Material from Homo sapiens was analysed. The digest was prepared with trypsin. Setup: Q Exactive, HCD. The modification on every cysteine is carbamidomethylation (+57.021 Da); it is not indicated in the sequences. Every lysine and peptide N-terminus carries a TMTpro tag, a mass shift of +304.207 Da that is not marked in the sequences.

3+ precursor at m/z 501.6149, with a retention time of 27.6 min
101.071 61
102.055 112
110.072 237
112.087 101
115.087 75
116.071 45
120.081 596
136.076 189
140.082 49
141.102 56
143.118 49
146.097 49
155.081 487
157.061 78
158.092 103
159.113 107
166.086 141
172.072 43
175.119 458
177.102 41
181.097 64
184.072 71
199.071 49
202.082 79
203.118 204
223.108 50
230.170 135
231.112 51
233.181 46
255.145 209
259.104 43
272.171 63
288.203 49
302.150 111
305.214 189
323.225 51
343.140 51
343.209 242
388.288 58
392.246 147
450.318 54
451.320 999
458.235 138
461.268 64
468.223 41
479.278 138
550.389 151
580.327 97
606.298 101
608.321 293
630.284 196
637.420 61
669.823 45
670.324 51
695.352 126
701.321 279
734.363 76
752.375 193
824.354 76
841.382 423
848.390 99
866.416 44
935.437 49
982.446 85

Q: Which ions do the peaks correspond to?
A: E immonium = 102.055; int SGN = 259.104; intact tag = 305.214; b1 = 392.246; y1 = 451.320; b2-18 = 461.268; b2 = 479.278; y2 = 550.389; a3 = 580.327; b3 = 608.321; y3 = 637.420; b4 = 695.352; b5-18 = 734.363; b5 = 752.375; b6 = 866.416; b7-18 = 935.437

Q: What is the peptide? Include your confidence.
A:
* SSESGNSVK: 99%